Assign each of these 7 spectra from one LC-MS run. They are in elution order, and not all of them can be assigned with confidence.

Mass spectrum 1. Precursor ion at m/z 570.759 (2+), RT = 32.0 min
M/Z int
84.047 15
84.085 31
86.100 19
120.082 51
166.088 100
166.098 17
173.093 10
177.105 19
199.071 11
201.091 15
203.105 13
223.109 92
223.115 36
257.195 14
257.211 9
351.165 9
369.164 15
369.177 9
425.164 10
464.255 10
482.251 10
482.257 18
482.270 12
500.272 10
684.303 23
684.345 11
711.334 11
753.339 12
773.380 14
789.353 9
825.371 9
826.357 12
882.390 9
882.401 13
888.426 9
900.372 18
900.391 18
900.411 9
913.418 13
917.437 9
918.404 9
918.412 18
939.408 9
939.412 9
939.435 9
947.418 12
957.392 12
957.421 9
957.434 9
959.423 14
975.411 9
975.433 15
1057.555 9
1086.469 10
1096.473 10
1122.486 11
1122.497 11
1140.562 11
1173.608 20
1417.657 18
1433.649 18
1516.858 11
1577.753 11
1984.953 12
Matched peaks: {"120.08": "imm(F)", "166.09": "y1", "223.11": "y2", "369.18": "b3-H2O", "482.26": "b4-H2O", "500.27": "b4", "789.35": "b7", "900.39": "b8-H2O", "918.40": "b8", "957.42": "b9-H2O", "975.43": "b9"}
Proposed peptide: EEKISDSEGF (prob. 0.90)
Chemical formula: C48H73N11O21
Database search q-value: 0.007
Species: Homo sapiens
Order not shown by the fragments: E1-I4, S5-S7

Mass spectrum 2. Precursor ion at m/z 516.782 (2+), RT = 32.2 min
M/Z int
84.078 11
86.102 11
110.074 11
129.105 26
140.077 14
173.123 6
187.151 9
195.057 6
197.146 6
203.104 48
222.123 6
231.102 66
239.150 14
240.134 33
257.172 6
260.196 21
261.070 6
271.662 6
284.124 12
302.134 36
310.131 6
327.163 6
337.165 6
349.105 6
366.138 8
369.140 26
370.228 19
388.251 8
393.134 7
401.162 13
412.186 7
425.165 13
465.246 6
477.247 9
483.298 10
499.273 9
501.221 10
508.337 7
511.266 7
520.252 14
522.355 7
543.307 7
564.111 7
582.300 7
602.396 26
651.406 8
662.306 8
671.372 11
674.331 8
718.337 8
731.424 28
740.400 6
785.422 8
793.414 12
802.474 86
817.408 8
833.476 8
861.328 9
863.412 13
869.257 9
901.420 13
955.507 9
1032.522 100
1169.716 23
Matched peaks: {"203.10": "a2", "231.10": "b2", "260.20": "y2", "284.12": "b3-H2O", "302.13": "b3", "388.25": "y3", "602.40": "y5", "731.42": "y6", "802.47": "y7"}
Proposed peptide: TEAETIQKL (prob. 0.80); else anything else (prob. 0.20)

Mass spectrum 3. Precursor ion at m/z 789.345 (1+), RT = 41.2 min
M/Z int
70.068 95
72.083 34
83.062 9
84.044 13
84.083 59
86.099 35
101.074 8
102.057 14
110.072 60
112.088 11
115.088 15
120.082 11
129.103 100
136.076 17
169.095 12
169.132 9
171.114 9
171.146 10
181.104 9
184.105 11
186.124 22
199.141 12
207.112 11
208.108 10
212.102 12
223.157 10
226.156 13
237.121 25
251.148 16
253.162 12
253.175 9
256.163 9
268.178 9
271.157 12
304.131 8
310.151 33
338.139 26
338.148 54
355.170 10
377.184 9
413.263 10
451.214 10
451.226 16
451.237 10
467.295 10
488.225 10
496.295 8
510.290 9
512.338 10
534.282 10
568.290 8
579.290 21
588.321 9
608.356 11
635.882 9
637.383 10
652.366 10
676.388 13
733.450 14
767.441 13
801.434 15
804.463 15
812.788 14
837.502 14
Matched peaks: {"70.07": "imm(P)", "84.04": "a1", "120.08": "imm(F)", "237.12": "y2", "338.14": "b3", "377.18": "y4-H2O"}
Proposed peptide: [Gln->pyro-Glu]-QEPGSAAF (prob. 0.35); else anything else (prob. 0.65)

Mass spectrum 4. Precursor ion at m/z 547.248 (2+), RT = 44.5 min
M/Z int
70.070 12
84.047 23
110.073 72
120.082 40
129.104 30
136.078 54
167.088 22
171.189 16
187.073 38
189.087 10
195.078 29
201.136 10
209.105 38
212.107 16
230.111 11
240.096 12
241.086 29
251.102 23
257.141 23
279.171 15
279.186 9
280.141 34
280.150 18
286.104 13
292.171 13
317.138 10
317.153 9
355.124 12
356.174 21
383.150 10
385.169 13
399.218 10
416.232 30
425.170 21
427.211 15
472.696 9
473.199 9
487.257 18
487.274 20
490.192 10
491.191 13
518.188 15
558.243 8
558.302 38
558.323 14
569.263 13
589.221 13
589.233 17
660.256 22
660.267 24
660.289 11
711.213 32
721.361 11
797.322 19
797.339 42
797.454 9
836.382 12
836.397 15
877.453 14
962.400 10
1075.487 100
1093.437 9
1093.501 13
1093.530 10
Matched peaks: {"110.07": "imm(H)", "120.08": "imm(F)", "136.08": "imm(Y)", "230.11": "a2", "240.10": "b2-H2O", "241.09": "b2-NH3", "279.17": "y2", "280.14": "internal AAH", "355.12": "b3-H2O", "356.17": "internal AHF", "416.23": "y3", "427.21": "internal AAHF", "472.70": "b8-H2O++", "473.20": "b8-NH3++", "487.27": "y4", "518.19": "b4-H2O", "558.30": "y5", "589.22": "b5-H2O", "660.27": "b6-H2O", "721.36": "y6", "797.32": "b7-H2O", "836.40": "y7", "962.40": "b8", "1093.50": "prec"}
Proposed peptide: QEDYAAHFL (prob. 0.90)
Chemical formula: C50H68N12O16
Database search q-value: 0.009
Species: Homo sapiens
Order not shown by the fragments: Q1-E2

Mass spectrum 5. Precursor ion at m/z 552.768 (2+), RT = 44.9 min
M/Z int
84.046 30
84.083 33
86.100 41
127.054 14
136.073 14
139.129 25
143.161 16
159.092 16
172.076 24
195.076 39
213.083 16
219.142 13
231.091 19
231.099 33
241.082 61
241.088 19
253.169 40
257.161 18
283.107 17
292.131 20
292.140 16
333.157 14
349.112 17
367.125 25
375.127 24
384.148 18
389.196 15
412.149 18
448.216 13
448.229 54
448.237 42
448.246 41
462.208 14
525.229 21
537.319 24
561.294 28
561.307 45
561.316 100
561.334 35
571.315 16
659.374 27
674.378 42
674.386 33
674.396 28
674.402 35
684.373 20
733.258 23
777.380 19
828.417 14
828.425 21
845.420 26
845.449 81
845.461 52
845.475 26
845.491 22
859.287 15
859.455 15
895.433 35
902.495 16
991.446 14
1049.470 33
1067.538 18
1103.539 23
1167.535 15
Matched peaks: nothing assigned
Proposed peptide: unassigned

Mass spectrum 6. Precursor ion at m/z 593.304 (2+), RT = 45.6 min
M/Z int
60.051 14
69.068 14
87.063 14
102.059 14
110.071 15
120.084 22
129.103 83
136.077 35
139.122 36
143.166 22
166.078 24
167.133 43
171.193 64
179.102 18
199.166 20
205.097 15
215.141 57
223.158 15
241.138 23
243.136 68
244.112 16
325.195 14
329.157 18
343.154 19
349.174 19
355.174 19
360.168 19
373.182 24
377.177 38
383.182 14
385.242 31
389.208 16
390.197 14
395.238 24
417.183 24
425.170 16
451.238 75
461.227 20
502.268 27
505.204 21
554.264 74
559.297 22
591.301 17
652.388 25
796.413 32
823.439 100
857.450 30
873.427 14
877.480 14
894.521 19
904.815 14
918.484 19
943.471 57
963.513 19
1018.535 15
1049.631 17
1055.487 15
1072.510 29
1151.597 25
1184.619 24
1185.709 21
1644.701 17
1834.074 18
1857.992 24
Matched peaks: {"136.08": "imm(Y)", "215.14": "a2", "243.14": "b2", "390.20": "b3", "554.26": "y4", "796.41": "y6", "857.45": "b7", "943.47": "y7", "1055.49": "y8-NH3", "1072.51": "y8"}
Proposed peptide: IEFNKPQYF (prob. 0.90)
Chemical formula: C58H80N12O15
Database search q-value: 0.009
Species: Homo sapiens
Order not shown by the fragments: N4-K5, P6-Q7, Y8-F9

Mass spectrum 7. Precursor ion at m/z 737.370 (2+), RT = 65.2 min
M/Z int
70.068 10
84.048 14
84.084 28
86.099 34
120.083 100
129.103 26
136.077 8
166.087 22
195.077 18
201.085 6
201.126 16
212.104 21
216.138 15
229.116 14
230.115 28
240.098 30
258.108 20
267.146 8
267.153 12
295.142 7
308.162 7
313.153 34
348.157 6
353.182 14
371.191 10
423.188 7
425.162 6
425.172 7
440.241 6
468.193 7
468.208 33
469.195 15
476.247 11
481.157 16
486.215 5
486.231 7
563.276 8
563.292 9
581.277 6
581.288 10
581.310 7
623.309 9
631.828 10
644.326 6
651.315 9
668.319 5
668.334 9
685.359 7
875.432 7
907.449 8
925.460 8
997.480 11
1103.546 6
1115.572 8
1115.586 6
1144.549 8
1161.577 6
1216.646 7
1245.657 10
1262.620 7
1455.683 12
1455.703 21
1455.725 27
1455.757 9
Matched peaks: {"86.10": "imm(L/I)", "120.08": "imm(F)", "166.09": "y1", "201.09": "internal EA", "229.12": "internal LD", "230.12": "a2", "240.10": "b2-H2O", "258.11": "b2", "295.14": "y2-H2O", "313.15": "y2", "348.16": "internal EAF", "353.18": "b3-H2O", "371.19": "b3", "468.21": "b4-H2O", "469.20": "b4-NH3", "476.25": "internal KEAF", "486.22": "b4", "581.29": "b10++", "668.32": "b6-H2O", "875.43": "y7", "925.46": "b8-H2O", "997.48": "b9-NH3", "1103.55": "y9", "1144.55": "b10-NH3", "1161.58": "b10", "1216.65": "y10"}
Proposed peptide: QELDLSKEAFFF (prob. 0.99)
Chemical formula: C70H100N14O21
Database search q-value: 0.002
Species: Homo sapiens
Order not shown by the fragments: Q1-E2, S6-F10

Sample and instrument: Sample origin: Homo sapiens. Experimental condition: strain: LCL 721.220; material: B-lymphoblast cell line; genotype: HLA-B*44:02 with tapasin; extract: MHC class I immunoaffinity purified peptides, acid eluted; fraction: 1. Measurement was carried out with no protease digestion. Source instrument: TripleTOF 5600.